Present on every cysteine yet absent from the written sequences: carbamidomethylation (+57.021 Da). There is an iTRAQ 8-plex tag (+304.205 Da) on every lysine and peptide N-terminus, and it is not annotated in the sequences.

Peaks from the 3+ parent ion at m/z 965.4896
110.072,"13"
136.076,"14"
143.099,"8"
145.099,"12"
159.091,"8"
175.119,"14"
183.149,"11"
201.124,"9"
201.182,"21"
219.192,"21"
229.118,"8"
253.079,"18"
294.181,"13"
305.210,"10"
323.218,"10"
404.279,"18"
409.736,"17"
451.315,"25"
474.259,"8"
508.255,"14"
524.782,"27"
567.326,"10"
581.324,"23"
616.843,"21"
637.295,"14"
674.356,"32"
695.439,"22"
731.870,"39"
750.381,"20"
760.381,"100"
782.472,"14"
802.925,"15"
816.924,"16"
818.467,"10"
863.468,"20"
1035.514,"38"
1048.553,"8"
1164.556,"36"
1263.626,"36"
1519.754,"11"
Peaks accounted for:
| m/z | ion |
|---|---|
| 1035.514 | y9+ |
| 1263.626 | y11+ |
| 1164.556 | y10+ |
| 674.356 | b9++ |
| 524.782 | b6++ |
| 581.324 | b7++ |
| 616.843 | b8++ |
| 750.381 | y6+ |
| 863.468 | y7+ |
| 409.736 | b4++ |
| 637.295 | y5+ |
| 508.255 | y4+ |
| 175.119 | y1+ |
| 305.210 | whole tag |
| 818.467 | b4+ |
| 201.124 | VE-CO internal |
| 229.118 | VE internal |
| 1048.553 | b6+ |
| 474.259 | b5++ |
Suggested sequence: LREDETIADNGIVEGDIIEMTTR
Confidence: 99%
Molecular formula: C114[13C]7H204N33[15N]O45S | Calculated monoisotopic mass: 2893.4646 Da | Bond coverage: 14 of 22 | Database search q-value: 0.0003 | Observed mass: 2893.447 Da | Order not fixed by the main ion series: L1-D4, N10-I12, G15-D16, M20-T22

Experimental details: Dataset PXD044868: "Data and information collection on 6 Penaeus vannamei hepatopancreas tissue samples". Taxonomy: Penaeus vannamei. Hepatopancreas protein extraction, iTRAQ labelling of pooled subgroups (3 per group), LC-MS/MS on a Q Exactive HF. Sample conditions: material: hepatopancreas; treatment: white spot syndrome virus infection; time: 12 h post infection. Proteolysis: trypsin. Mass spectrometer: Q Exactive HF.